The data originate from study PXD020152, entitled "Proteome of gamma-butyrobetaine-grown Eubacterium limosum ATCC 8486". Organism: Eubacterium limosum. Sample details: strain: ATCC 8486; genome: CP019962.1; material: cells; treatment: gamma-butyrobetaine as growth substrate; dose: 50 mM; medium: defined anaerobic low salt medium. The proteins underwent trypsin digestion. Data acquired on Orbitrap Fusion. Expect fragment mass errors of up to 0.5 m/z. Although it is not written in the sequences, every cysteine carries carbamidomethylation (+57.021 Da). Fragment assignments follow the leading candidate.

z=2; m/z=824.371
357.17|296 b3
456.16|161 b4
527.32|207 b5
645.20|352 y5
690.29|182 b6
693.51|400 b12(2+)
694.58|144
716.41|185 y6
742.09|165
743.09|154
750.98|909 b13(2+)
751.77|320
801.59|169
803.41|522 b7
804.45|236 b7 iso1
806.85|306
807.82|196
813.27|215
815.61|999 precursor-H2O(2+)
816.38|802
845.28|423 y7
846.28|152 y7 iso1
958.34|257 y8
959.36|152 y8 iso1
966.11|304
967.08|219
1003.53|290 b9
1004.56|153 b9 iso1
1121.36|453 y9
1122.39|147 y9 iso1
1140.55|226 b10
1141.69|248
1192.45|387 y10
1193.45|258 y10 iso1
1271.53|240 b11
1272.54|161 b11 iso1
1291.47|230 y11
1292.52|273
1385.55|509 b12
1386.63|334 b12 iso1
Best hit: NEIVAYIEAHMNDE (99%)
Modified residues: none; Chemical formula: C70H106N18O26S; Intensity explained: 71%; Cleavages seen: 11 of 13; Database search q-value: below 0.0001; Neutral mass: 1646.727 Da; Order not shown by the fragments: N1-I3